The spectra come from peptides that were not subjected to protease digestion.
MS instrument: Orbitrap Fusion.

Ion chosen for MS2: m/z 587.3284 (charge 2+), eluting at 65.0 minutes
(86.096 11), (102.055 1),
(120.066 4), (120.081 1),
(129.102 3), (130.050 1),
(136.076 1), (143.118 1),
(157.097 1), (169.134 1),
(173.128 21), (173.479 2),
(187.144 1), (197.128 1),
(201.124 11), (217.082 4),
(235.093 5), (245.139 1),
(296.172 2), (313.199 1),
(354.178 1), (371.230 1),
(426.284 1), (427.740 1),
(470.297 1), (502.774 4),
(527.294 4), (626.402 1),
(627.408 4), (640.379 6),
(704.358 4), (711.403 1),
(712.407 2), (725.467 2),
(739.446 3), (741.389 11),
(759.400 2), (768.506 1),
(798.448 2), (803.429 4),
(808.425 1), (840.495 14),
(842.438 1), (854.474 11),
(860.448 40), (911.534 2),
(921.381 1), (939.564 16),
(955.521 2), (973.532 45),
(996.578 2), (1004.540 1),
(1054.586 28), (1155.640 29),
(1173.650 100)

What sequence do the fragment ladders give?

The precursor sits at m/z 587.3284 with charge 2+, so the neutral mass is 1172.642 Da.

Stepping through the y ions from the C-terminus, beginning from water plus a proton (19.018):
y1 120.066: +101.048 = T
y2 235.093: +115.027 = D
y(n) 704.358: +469.265 = a gap that this step does not resolve
y(n) 803.429: +99.071 = V
y(n) 860.448: +57.019 = G
y(n) 973.532: +113.084 = L/I
Last y ion to whole peptide (MH+): 200.12 = a gap consistent with L/I + S, or T + V

b series from the N-terminal end, starting value H+ (1.007):
b2 201.124: +200.117 = a gap consistent with L/I + S, or T + V
b4 371.230: +170.106 = a gap consistent with A + V, or G + L/I
b5 470.297: +99.067 = V
b6 626.402: +156.105 = R
b7 725.467: +99.065 = V
b8 840.495: +115.028 = D
b9 939.564: +99.069 = V
b10 1054.586: +115.022 = D
Last b ion to MH+ minus water: 101.05 = T

Together the steps give [200.117 Da]LGVRVDVDT, with each open stretch written as its mass. Each L may be isoleucine.

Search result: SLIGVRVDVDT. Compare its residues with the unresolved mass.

Gap 200.117 -> SL (200.116)
Total: 1172.640 Da calculated, 1172.642 Da from the precursor.

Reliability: 0.99
Annotation: 86.096 Imm-L/I; 102.055 y1-H2O; 120.066 y1; 129.102 int(GV-CO); 157.097 int(GV); 173.128 a2; 201.124 b2; 217.082 y2-H2O; 235.093 y2; 313.199 int(GVR); 371.230 b4; 426.284 int(IGVR); 470.297 b5; 626.402 b6; 704.358 y6; 725.467 b7; 803.429 y7; 840.495 b8; 842.438 y8-H2O; 860.448 y8; 939.564 b9; 955.521 y9-H2O; 973.532 y9; 1054.586 b10; 1173.650 parent